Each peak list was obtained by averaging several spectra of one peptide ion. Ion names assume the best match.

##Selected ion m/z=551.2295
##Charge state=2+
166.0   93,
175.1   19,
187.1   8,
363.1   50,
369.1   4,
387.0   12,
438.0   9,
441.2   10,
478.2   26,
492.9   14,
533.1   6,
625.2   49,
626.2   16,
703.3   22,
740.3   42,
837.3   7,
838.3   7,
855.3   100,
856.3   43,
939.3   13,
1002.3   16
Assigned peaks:
y1+: 175.1
y3+: 363.1
y4+: 478.2
y5+: 625.2
y6+: 740.3
y7+: 855.3
y8+: 1002.3
y7-H2O+: 837.3
y7-NH3+: 838.3
y5+ 13C: 626.2
y7+ 13C: 856.3
Sequence: VM[+15.9949]DDFDTSR
How sure: very high, 99%
Other candidates: none
Modified residues: oxidation on M2 | Molecular formula: C44H68N12O19S | Cleavages seen: 7 of 8

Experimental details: Organism: Zea mays. How were the ions fragmented? By HCD. The fragment scans are low resolution (about ±0.5 m/z).